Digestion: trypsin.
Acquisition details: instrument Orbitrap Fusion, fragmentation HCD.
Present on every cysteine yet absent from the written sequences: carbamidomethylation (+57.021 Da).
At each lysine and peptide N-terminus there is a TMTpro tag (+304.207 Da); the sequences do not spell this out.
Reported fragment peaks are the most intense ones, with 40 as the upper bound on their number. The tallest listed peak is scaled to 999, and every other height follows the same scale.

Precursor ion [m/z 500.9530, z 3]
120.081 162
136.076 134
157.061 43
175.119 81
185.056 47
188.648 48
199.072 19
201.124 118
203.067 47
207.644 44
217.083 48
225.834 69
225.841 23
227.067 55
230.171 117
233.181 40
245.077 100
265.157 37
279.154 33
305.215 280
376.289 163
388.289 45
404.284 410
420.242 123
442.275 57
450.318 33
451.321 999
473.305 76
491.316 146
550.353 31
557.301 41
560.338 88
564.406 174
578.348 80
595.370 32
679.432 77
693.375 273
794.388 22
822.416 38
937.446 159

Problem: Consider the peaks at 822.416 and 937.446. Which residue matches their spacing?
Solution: The observed gap, 115.030, agrees with the residue mass of aspartate (D), 115.027.

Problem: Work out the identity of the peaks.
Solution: 451.321 [y(1)]; 564.406 [y(2)]; 679.432 [y(3)]; 404.284 [b(1)]; 491.316 [b(2)]; 578.348 [b(3)]; 693.375 [b(4)]; 822.416 [b(5)]; 937.446 [b(6)]; 473.305 [b(2)-18]; 560.338 [b(3)-18]; 376.289 [a(1)]; 550.353 [a(3)]; 185.056 [internal SD-18]; 203.067 [internal SD]; 217.083 [internal DE-28]; 227.067 [internal DE-18]; 245.077 [internal DE]; 305.215 [tag ion]

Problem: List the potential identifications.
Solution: VSSDEDLK
Certainty: firm